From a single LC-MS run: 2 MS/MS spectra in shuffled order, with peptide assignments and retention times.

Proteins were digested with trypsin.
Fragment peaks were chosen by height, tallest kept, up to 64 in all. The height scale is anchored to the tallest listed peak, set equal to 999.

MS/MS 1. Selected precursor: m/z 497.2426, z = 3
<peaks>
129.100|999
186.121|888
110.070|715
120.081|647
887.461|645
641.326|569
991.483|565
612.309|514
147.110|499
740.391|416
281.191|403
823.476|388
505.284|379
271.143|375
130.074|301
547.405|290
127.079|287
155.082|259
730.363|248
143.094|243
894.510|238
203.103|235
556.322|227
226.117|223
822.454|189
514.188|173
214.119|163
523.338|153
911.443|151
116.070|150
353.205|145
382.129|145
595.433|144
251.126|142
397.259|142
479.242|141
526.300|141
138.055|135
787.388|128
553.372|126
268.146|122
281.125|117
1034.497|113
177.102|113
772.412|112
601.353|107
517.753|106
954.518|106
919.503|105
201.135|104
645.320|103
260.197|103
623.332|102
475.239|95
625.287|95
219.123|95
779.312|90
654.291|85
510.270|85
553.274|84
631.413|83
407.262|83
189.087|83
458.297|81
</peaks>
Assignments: 147.11 y1 +K, 260.20 y2 +L, 397.26 y3 +H, 526.30 y4 +E, 641.33 y5 +D, 740.39 y6 +V, 887.46 y7 +F, 1034.50 y8 +M[Oxidation], 517.75 y8^2+, 553.27 y9^2+ +A, 214.12 b2 +NV, 271.14 b3 +G, 186.12 a2, 110.07 immonium H, 120.08 immonium F
Possible peptides: {"NVGNAM[Oxidation]FVDEHLK": "confident"}
RT: 15.6 min

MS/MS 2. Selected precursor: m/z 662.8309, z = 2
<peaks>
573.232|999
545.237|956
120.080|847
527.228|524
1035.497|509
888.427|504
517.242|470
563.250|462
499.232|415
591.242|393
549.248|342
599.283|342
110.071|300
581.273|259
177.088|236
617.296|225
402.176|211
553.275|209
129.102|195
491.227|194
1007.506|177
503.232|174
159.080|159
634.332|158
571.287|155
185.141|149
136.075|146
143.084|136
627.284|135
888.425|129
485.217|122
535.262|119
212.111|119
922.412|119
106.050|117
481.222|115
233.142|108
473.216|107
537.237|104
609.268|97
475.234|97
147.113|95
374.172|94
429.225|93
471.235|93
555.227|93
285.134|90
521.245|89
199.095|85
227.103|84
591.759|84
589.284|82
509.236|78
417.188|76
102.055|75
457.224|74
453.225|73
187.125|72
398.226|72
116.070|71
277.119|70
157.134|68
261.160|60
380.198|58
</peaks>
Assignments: 106.05 y1 +S, 177.09 y2 +A, 402.18 b3 +TYH, 549.25 b4 +F, 380.20 b6^2+ +LP, 888.43 b7 +E, 1035.50 b8 +F, 509.24 b8-H2O^2+, 1007.51 a8, 374.17 int PEF, 102.06 immonium E, 110.07 immonium H, 120.08 immonium F, 136.08 immonium Y
Possible peptides: {"TYHFLPEFLAS": "confident"}
RT: 61.1 min